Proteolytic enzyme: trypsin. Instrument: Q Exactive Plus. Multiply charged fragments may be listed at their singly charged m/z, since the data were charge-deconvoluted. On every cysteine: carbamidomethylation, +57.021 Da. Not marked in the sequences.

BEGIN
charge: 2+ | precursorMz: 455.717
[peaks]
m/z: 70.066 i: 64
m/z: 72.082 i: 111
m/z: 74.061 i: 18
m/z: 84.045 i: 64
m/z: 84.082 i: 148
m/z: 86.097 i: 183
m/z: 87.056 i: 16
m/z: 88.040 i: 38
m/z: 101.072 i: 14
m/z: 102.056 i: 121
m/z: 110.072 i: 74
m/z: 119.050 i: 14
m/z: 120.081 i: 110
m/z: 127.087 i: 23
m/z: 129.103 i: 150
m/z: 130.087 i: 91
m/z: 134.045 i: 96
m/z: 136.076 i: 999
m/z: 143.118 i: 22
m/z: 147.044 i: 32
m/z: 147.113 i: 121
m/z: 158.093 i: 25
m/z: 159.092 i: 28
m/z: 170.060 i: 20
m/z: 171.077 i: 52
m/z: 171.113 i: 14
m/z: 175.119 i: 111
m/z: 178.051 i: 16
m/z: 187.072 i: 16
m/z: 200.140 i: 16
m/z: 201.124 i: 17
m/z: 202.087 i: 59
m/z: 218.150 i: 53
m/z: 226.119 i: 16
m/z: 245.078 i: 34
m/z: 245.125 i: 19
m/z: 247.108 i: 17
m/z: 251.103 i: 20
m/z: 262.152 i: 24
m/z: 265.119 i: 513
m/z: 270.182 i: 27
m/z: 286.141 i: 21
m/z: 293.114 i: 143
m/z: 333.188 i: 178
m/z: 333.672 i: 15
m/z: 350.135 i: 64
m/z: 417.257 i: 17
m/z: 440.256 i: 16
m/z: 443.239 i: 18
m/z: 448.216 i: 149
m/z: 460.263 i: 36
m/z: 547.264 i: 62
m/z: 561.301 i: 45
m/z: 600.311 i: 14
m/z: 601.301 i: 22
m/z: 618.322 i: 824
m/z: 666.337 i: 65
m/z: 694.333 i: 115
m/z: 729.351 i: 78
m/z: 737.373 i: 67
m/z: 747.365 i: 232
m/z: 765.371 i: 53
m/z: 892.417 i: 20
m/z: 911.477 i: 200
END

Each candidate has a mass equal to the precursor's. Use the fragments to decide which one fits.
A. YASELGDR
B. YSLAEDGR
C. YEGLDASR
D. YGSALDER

Answer: C

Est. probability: 99%
Identified fragments:
136.076 → Imm-Y
618.322 → y6+
265.119 → a2+
747.365 → y7+
86.097 → Imm-L/I
333.188 → y3+
448.216 → y4+
293.114 → b2+
102.056 → Imm-E
175.119 → y1+
729.351 → y7-H2O+
84.045 → Imm-E-H2O
350.135 → b3+
561.301 → y5+
88.040 → Imm-D
158.093 → y1-NH3+
262.152 → y2+
601.301 → y6-NH3+
143.118 → int(GL-CO)
286.141 → int(GLD)
245.125 → y2-NH3+
187.072 → int(EG)
171.113 → int(GL)
600.311 → y6-H2O+